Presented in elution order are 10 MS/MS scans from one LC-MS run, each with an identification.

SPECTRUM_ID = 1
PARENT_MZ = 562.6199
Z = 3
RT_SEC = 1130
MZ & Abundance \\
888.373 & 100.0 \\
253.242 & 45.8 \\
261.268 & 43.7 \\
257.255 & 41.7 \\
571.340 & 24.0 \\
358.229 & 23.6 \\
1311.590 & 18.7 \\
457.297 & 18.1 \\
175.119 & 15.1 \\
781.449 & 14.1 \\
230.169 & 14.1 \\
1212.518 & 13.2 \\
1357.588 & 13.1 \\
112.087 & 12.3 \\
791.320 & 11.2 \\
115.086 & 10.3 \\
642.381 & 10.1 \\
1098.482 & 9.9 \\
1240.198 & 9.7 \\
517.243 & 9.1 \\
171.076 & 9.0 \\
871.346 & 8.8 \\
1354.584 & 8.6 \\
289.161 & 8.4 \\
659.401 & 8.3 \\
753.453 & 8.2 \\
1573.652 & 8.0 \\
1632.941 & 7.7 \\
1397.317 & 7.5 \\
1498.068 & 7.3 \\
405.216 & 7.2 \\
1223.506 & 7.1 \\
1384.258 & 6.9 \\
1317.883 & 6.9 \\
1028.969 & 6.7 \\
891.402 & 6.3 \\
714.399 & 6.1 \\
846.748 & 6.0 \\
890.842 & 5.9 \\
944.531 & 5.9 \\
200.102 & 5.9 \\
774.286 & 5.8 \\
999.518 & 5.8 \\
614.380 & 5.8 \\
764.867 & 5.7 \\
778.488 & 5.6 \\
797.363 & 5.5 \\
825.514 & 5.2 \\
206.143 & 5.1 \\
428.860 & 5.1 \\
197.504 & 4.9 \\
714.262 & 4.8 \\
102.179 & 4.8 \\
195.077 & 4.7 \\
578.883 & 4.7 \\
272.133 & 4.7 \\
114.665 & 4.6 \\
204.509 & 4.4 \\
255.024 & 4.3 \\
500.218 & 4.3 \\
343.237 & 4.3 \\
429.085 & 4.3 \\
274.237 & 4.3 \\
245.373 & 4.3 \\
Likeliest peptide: [TMT6plex]-QVNARPC[Carbamidomethyl]NNNNR (0.99)
Peak annotations: 175.119 is y1 +R | 289.161 is y2 +N | 517.243 is y4 +NN | 791.320 is y6 +C[Carbamidomethyl]N | 888.373 is y7 +P | 358.229 is b1 +[TMT6plex]-Q | 457.297 is b2 +V | 571.340 is b3 +N | 642.381 is b4 +A | 272.133 is y2-17 | 500.218 is y4-17 | 871.346 is y7-17 | 1098.482 is y9-17 | 1212.518 is y10-17 | 1311.590 is y11-17 | 781.449 is b5-17 | 614.380 is a4 | 714.262 is internal PC[Carbamidomethyl]NNNN | 112.087 is imm R-17 | 230.169 is whole tag

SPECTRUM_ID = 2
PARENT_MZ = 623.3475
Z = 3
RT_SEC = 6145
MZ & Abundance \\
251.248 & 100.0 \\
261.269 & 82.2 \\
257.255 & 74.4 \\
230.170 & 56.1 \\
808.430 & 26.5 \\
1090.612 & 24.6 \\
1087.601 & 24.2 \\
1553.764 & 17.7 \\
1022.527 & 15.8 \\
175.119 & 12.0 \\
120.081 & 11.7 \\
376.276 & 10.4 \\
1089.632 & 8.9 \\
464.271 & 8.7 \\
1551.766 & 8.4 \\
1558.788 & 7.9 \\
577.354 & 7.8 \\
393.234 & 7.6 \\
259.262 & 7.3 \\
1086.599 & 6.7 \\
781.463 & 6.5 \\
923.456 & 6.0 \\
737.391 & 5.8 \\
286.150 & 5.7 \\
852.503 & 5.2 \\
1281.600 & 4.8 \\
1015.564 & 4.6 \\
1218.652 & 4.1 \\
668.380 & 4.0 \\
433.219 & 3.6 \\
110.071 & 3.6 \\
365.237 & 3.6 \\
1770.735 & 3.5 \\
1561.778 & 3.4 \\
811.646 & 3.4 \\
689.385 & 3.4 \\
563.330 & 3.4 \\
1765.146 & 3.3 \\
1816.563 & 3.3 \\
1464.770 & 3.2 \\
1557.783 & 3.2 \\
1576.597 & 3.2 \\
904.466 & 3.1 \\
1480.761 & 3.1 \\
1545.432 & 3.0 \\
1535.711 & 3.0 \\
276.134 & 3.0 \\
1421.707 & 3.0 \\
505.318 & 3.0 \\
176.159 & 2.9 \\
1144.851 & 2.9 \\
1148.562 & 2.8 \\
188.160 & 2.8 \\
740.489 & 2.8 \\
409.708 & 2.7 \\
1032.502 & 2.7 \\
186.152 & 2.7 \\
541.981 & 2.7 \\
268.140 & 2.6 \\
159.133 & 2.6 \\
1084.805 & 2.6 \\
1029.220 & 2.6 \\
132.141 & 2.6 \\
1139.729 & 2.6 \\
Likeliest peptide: [TMT6plex]-K[TMT6plex]GSDVDASSLFQR (0.90)
Peak annotations: 175.119 is y1 +R | 563.330 is y4 +LFQ | 737.391 is y6 +SS | 808.430 is y7 +A | 923.456 is y8 +D | 1022.527 is y9 +V | 1281.600 is y12 +GSD | 286.150 is y2-17 | 433.219 is y3-17 | 120.081 is imm F | 230.170 is whole tag

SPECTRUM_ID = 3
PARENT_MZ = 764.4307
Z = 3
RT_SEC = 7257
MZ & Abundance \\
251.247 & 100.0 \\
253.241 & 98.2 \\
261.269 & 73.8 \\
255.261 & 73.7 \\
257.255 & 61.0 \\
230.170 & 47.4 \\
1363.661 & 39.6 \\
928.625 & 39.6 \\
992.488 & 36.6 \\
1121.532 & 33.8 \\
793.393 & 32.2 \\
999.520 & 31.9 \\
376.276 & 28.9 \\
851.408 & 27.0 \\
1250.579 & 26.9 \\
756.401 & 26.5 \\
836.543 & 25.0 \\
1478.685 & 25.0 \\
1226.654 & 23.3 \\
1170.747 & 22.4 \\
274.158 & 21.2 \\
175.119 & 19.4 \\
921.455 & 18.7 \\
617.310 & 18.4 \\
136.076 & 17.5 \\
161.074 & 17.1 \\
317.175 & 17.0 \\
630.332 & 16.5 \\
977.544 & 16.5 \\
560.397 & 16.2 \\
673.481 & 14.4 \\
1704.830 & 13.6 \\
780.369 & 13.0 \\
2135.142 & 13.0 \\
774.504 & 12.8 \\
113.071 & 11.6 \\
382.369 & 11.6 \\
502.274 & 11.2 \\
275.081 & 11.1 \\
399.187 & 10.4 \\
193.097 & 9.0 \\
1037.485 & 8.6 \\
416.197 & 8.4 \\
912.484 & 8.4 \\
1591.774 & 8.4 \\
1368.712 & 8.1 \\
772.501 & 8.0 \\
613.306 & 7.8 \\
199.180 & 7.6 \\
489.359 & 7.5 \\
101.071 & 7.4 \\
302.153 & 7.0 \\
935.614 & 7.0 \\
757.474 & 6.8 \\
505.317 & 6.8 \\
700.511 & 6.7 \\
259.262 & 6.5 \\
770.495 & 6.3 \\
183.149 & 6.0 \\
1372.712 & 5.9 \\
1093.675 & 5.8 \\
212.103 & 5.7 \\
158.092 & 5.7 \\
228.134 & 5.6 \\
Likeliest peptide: [TMT6plex]-K[TMT6plex]LIDLEEAQYQAQQR (0.99)
Peak annotations: 175.119 is y1 +R | 502.274 is y4 +AQQ | 630.332 is y5 +Q | 793.393 is y6 +Y | 921.455 is y7 +Q | 992.488 is y8 +A | 1121.532 is y9 +E | 1250.579 is y10 +E | 1363.661 is y11 +L | 1478.685 is y12 +D | 1591.774 is y13 +I | 700.511 is b2 +[TMT6plex]-K[TMT6plex]L | 928.625 is b4 +ID | 1170.747 is b6 +LE | 158.092 is y1-17 | 613.306 is y5-17 | 101.071 is imm Q | 136.076 is imm Y | 230.170 is whole tag

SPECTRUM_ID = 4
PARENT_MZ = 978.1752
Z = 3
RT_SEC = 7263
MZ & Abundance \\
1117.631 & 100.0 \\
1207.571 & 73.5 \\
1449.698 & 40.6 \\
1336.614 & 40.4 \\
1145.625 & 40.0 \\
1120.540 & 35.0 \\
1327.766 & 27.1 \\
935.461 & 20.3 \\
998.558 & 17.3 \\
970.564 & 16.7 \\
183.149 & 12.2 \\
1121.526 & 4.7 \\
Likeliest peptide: [TMT6plex]-RPAQTQSFPLQLESGQTVEC[Carbamidomethyl]TVAR (0.90)
Peak annotations: 935.461 is y8 | 1120.540 is y10 +GQ | 1207.571 is y11 +S | 1336.614 is y12 +E | 1449.698 is y13 +L | 998.558 is b7 | 1145.625 is b8 +F | 970.564 is a7 | 1117.631 is a8

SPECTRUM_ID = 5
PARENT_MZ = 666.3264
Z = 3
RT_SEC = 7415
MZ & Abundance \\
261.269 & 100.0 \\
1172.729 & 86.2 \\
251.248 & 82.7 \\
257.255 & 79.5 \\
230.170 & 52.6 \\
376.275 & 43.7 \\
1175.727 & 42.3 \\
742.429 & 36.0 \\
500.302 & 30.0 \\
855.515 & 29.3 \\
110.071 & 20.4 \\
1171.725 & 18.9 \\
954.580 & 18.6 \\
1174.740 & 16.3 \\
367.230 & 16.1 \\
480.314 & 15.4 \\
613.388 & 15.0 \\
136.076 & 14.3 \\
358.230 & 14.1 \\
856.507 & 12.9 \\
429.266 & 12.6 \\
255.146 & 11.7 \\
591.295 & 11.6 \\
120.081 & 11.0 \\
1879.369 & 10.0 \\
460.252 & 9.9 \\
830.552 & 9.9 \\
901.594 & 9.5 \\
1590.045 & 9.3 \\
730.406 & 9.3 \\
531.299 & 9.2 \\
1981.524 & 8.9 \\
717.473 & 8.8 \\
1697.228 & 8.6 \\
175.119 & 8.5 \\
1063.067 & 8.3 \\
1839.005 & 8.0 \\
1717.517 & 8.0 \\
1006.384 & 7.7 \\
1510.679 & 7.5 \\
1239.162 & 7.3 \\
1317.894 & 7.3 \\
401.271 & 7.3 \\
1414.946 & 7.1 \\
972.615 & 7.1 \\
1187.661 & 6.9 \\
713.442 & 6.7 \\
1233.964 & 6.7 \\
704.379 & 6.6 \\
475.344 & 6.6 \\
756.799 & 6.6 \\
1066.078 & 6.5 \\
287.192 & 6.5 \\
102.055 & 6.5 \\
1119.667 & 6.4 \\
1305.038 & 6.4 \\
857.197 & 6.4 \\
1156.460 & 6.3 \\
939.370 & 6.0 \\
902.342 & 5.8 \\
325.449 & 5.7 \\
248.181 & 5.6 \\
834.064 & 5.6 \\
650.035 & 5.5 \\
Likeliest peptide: [TMT6plex]-HIYSFDGEDIMTSPR (0.90)
Peak annotations: 175.119 is y1 +R | 460.252 is y4 +TSP | 591.295 is y5 +M | 704.379 is y6 +I | 367.230 is b1 +[TMT6plex]-H | 480.314 is b2 +I | 730.406 is b4 +YS | 255.146 is y2-17 | 102.055 is imm E | 110.071 is imm H | 120.081 is imm F | 136.076 is imm Y | 230.170 is whole tag
Likely co-fragmented peptide: [TMT6plex]-GAAALELVK[TMT6plex] (2+, m/z 665.43): 358.230 is b2 | 376.275 is y1 | 429.266 is b3 | 475.344 is y2 | 500.302 is b4 | 613.388 is b5 | 717.473 is y4 | 742.429 is b6 | 830.552 is y5 | 855.515 is b7 | 901.594 is y6 | 954.580 is b8

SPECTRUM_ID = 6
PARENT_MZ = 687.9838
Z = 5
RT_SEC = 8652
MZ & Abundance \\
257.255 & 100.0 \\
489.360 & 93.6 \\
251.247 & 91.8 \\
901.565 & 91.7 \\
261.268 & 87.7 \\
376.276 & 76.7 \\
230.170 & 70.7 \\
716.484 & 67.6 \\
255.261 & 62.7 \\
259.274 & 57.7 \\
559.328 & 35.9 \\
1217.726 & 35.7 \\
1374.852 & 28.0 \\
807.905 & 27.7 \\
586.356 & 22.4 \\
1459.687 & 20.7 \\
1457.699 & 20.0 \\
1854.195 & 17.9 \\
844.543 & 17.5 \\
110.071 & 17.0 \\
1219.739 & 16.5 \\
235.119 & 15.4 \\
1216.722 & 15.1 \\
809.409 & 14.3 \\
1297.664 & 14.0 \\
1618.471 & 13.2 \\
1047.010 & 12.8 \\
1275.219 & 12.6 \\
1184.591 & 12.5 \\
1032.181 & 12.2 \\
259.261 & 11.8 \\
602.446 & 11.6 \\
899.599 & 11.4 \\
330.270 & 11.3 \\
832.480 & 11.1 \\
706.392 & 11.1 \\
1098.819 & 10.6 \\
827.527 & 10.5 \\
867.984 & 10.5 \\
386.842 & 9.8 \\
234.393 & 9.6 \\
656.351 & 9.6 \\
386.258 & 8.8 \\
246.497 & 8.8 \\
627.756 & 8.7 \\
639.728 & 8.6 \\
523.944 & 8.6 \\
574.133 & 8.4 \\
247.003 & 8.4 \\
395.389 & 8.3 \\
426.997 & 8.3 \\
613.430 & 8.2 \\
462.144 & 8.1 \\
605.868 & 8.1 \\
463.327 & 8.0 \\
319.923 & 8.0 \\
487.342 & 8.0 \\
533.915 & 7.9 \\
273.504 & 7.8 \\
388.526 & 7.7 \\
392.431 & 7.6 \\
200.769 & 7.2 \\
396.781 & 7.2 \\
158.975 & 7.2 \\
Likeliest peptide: [TMT6plex]-LTDEIRDEIANDPMK[TMT6plex]TPHGQNLLK[TMT6plex] (0.90)
Peak annotations: 376.276 is y1 +K[TMT6plex] | 489.360 is y2 +L | 602.446 is y3 +L | 716.484 is y4 +N | 844.543 is y5 +Q | 901.565 is y6 +G | 559.328 is b3 +[TMT6plex]-LTD | 807.905 is b12^2 | 1184.591 is b8-17 | 586.356 is internal PMK[TMT6plex] | 110.071 is imm H | 230.170 is whole tag

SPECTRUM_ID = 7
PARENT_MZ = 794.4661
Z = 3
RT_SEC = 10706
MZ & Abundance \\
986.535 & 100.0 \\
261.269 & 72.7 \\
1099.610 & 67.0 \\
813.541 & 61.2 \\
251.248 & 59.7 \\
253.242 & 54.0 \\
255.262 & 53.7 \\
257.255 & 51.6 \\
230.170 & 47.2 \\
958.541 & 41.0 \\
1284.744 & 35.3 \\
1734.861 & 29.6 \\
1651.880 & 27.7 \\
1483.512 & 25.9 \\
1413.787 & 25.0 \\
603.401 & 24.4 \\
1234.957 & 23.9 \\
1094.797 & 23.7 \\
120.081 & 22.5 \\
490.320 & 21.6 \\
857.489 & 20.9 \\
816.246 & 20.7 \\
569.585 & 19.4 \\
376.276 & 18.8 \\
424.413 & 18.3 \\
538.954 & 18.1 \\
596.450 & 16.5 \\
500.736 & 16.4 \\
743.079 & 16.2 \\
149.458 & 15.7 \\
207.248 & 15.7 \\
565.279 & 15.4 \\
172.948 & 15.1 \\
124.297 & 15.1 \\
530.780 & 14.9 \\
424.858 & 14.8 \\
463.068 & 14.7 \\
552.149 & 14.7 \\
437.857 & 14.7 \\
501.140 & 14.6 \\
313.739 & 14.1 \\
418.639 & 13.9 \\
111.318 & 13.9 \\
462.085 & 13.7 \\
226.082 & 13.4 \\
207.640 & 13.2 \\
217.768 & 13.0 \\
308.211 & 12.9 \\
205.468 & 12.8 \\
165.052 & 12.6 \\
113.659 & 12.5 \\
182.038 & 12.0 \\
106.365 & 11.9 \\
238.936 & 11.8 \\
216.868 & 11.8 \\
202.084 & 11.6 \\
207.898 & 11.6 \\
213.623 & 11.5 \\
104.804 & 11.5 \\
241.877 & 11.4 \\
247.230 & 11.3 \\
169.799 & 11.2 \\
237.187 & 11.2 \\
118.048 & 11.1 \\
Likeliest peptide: [TMT6plex]-LQSLEGELVNQQPLLNK[TMT6plex] (0.90)
Peak annotations: 376.276 is y1 +K[TMT6plex] | 490.320 is y2 +N | 603.401 is y3 +L | 813.541 is y5 +PL | 857.489 is b6 | 986.535 is b7 +E | 1099.610 is b8 +L | 958.541 is a7 | 230.170 is whole tag

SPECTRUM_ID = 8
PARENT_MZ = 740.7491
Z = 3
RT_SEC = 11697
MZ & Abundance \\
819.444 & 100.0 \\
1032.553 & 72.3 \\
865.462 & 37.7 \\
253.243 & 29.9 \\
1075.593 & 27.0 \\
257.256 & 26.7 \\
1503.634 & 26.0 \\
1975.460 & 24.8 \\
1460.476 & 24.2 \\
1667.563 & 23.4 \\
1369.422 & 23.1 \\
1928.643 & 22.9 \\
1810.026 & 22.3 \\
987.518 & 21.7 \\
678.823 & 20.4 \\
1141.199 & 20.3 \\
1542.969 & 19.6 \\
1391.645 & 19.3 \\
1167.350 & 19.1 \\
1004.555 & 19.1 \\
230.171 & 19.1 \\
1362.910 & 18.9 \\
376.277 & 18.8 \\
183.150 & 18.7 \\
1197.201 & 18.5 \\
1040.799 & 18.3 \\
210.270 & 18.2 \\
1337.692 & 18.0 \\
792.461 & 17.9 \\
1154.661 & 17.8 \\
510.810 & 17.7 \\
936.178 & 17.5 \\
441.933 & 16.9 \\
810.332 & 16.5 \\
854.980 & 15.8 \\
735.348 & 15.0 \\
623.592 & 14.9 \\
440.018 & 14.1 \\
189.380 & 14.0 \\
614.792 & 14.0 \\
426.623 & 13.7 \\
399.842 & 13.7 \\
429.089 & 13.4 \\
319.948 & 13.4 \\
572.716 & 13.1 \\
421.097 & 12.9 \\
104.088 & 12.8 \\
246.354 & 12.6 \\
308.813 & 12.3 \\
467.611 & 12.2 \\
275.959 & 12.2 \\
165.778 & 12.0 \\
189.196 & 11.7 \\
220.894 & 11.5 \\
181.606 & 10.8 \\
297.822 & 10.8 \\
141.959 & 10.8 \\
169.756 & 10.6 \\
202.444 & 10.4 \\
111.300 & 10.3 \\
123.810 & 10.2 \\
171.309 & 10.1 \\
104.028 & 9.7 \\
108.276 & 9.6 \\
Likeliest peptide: [TMT6plex]-VFIDDVNLPLPDNYK[TMT6plex] (0.90)
Peak annotations: 376.277 is y1 +K[TMT6plex] | 865.462 is y5 | 1075.593 is y7 +PL | 819.444 is b5 | 1032.553 is b7 +VN | 1004.555 is a7 | 230.171 is whole tag

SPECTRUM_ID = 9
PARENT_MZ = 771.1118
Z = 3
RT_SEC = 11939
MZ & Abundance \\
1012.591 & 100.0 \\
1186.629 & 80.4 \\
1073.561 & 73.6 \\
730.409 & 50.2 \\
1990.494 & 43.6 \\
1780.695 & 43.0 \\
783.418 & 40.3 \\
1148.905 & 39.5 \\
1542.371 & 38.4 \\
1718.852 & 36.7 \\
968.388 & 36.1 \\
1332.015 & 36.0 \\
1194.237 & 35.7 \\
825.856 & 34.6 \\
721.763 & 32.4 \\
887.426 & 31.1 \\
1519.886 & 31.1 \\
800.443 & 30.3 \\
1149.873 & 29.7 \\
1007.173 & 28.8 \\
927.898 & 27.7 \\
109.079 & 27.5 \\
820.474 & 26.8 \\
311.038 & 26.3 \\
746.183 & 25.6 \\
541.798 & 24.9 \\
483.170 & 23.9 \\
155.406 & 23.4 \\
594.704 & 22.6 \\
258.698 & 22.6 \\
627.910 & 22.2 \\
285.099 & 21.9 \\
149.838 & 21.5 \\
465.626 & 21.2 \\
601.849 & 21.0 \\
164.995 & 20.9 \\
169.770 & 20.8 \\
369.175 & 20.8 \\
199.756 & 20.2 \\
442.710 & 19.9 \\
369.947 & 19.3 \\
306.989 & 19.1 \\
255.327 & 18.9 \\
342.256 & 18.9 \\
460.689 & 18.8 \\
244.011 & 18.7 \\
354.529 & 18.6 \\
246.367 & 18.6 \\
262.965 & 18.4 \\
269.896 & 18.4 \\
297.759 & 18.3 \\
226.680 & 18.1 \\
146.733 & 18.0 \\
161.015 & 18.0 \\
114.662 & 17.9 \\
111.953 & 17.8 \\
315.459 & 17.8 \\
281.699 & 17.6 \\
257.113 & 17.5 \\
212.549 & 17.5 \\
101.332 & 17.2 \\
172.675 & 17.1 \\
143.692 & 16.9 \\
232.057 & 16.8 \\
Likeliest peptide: [TMT6plex]-RDDIAIVLINQTIAEEIR (0.90)
Peak annotations: 730.409 is y6 | 1073.561 is y9 +NQT | 1186.629 is y10 +I | 800.443 is b5 | 1012.591 is b7 +IV | 783.418 is b5-17

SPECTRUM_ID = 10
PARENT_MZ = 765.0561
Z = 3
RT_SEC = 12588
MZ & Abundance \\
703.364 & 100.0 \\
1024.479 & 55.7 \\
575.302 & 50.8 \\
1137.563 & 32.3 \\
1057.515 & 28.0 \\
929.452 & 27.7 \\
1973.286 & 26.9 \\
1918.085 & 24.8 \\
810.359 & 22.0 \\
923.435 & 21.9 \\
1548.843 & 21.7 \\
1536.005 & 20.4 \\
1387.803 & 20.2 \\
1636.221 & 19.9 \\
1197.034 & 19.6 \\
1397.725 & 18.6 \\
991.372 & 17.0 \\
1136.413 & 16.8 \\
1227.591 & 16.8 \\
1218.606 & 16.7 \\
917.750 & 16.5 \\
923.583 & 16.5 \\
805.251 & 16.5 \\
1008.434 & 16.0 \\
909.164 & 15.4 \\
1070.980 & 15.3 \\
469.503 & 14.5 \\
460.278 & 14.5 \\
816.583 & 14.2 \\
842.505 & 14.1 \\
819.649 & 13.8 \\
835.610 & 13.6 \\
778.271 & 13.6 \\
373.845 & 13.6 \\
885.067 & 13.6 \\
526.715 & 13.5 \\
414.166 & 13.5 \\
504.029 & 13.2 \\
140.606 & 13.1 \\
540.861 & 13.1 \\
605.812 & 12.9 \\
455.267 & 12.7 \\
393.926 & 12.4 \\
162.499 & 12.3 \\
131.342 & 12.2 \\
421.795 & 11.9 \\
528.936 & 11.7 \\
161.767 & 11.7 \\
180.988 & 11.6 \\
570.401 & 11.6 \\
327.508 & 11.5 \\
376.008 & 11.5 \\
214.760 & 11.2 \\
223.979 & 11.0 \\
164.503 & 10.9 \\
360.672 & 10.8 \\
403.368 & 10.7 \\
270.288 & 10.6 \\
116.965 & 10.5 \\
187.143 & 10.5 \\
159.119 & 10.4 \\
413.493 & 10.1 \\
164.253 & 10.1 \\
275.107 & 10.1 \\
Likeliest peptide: [TMT6plex]-VMDQPEQVITIMENFNR (0.99)
Peak annotations: 810.359 is y6 | 923.435 is y7 +I | 1024.479 is y8 +T | 1137.563 is y9 +I | 460.278 is b2 +[TMT6plex]-VM | 575.302 is b3 +D | 703.364 is b4 +Q | 929.452 is b6 +PE | 1057.515 is b7 +Q | 1218.606 is y10-18

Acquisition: Sample from Mytilus galloprovincialis. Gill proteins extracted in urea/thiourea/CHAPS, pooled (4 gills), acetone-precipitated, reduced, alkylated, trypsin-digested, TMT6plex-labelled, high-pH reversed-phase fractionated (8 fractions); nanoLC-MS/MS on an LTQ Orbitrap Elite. Sample conditions: run type: fraction series; material: gills; mixed conditions: control, solvent control (acetone) and TDCPP 10 µg/L at 7 and 28 days; extract: high pH reversed-phase peptide fraction; fraction: fraction 5. The protease used was trypsin. Instrument | LTQ Orbitrap Elite.